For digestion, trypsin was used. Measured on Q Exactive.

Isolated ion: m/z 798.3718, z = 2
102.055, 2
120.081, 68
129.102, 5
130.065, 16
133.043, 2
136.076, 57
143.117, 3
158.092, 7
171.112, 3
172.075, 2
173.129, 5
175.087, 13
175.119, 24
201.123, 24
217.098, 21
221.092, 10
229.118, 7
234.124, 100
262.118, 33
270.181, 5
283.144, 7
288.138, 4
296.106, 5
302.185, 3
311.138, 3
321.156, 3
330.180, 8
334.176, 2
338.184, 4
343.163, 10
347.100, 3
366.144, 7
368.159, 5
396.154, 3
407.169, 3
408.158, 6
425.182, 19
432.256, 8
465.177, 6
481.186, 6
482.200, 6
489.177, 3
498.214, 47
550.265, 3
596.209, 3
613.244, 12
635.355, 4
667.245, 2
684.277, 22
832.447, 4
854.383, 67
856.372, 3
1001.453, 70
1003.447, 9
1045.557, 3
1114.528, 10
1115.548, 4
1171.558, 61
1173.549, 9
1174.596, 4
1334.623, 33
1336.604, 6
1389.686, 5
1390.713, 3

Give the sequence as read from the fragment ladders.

For the precursor at m/z 798.3718 in charge state 2+, the neutral mass is 1594.729 Da.

y ions read from the C-terminal end; the starting point is water plus a proton (19.018):
y1 175.119: +156.101 = R
y2 338.184: +163.065 = Y
y3 498.214: +160.030 = C(+57.02)
y4 613.244: +115.030 = D
y5 684.277: +71.033 = A
y7 854.383: +170.106 = a gap consistent with A + V, or G + L/I
y8 1001.453: +147.070 = F
y9 1114.528: +113.075 = L/I
y10 1171.558: +57.030 = G
y11 1334.623: +163.065 = Y
From the final y ion to the whole peptide (MH+): 261.11 = a gap consistent with F + N

b ions in order from the N-terminus, measured from a proton (1.007):
b2 262.118: +261.111 = a gap consistent with F + N
b3 425.182: +163.064 = Y
b4 482.200: +57.018 = G

The steps fix [gap 261.111]YGLF[gap 170.106]ADC(cam)YR, where a mass stands for residues that they leave open. I and L are not distinguished.

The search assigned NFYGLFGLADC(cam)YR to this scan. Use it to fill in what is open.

261.111: NF, 261.111 by calculation
170.106: GL, 170.106 by calculation
The peptide's calculated mass is 1594.724 Da.

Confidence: almost certain
Peak annotations:
- a2, 234.124
- y8, 1001.453
- imm F, 120.081
- y7, 854.383
- y10, 1171.558
- imm Y, 136.076
- y3, 498.214
- y11, 1334.623
- b2, 262.118
- y1, 175.119
- y5, 684.277
- b3, 425.182
- y4, 613.244
- y9, 1114.528
- int. YG, 221.092
- y1-NH3, 158.092
- int. FY-CO, 283.144
- b4, 482.200
- b4-NH3, 465.177
- b3-NH3, 408.158
- y3-NH3, 481.186
- int. FYG, 368.159
- y2, 338.184
- int. GL, 171.112
- int. GL-CO, 143.117
- b3-H2O, 407.169
- int. ADC(cam), 347.100
- y2-NH3, 321.156
- int. FY, 311.138
- y4-NH3, 596.209
- int. YGL, 334.176
- y5-NH3, 667.245
- imm C(cam), 133.043